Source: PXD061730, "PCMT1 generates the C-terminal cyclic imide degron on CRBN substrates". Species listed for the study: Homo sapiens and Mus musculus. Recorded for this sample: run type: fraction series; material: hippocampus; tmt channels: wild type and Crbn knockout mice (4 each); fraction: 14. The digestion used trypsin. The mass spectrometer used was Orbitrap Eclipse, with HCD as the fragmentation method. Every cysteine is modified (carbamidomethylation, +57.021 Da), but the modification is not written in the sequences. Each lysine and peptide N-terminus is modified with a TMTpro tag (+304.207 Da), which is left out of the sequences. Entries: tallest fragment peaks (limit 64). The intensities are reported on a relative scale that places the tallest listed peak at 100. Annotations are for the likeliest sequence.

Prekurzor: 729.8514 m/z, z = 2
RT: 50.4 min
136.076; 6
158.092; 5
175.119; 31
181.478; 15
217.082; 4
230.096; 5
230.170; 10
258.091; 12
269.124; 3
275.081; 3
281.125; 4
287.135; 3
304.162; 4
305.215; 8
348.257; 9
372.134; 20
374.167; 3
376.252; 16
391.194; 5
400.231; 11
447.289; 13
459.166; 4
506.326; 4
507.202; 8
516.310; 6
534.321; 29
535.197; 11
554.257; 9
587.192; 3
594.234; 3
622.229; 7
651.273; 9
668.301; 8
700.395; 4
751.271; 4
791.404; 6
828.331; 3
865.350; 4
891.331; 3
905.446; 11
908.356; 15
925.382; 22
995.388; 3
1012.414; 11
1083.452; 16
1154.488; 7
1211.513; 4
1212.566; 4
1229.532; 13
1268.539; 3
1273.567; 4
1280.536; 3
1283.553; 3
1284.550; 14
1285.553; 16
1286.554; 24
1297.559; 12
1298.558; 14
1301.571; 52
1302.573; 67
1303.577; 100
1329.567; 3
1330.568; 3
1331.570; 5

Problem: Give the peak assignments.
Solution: y1+ +R at 175.119, y2+ +E at 304.162, y3+ +S at 391.194, y4+ +Y at 554.257, y5+ +N at 668.301, y6+ +C at 828.331, y7+ +P at 925.382, y8+ +S at 1012.414, y9+ +A at 1083.452, b1+ +A at 376.252, b2+ +A at 447.289, b3+ +S at 534.321, b5+ +PC at 791.404, b6+ +N at 905.446, y1-NH3+ at 158.092, y2-NH3+ at 287.135, y3-NH3+ at 374.167, y5-NH3+ at 651.273, y7-NH3+ at 908.356, y8-NH3+ at 995.388, b3-H2O+ at 516.310, a1+ at 348.257, a3+ at 506.326, int. PCN at 372.134, int. SPCN at 459.166, int. PCNY at 535.197, int. PCNYS at 622.229, int. PCNYSE at 751.271, immonium Y at 136.076, tag ion at 305.215

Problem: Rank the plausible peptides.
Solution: AASPCNYSER (confidence 99%)

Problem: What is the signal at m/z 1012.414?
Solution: The m/z 1012.414 peak is y8+, meaning the last 8 residues (SPCNYSER), charge 1+.